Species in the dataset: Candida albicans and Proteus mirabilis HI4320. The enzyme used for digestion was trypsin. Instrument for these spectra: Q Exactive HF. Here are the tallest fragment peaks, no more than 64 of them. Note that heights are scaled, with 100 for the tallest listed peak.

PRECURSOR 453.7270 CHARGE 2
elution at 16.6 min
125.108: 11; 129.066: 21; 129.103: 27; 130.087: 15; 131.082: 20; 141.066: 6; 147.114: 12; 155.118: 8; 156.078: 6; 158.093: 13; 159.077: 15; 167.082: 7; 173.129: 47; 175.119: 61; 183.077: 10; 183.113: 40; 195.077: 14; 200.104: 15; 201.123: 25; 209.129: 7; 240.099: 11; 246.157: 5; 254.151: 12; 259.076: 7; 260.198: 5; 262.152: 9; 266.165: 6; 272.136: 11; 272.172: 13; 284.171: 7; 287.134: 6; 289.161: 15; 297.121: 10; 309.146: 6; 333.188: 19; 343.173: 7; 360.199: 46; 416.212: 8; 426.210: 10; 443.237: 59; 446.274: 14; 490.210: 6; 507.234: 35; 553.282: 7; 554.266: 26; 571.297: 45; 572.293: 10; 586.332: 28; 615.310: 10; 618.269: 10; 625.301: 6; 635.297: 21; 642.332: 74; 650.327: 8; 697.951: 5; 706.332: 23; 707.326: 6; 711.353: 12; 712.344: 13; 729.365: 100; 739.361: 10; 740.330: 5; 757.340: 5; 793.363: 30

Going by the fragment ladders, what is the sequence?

Neutral mass 905.439 Da (precursor m/z 453.7270, 2+).

y ladder, starting at 19.018 for water plus a proton, read from the C-terminus:
y1 175.119: +156.101 = R
y2 289.161: +114.042 = N
y3 360.199: +71.038 = A
y4 507.234: +147.035 = M(+15.99)
y5 635.297: +128.063 = Q
y6 706.332: +71.035 = A
y7 793.363: +87.031 = S
From: last y ion; to: whole peptide (MH+); difference: 113.08 = L/I

This spectrum was matched to LSAQM(ox)ANR, which has a computed mass of 905.439 Da. The masses do not tell L from I, so that choice is not read from the ladders.

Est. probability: 99%
Fragment assignments:
* 158.093 = y1-NH3
* 173.129 = a2
* 175.119 = y1
* 183.113 = b2-H2O
* 201.123 = b2
* 254.151 = b3-H2O
* 272.136 = y2-NH3
* 287.134 = SAQ internal
* 289.161 = y2
* 343.173 = y3-NH3
* 360.199 = y3
* 443.237 = y4-CH4SO
* 490.210 = y4-NH3
* 507.234 = y4
* 571.297 = y5-CH4SO
* 618.269 = y5-NH3
* 635.297 = y5
* 642.332 = y6-CH4SO
* 706.332 = y6
* 729.365 = y7-CH4SO
* 793.363 = y7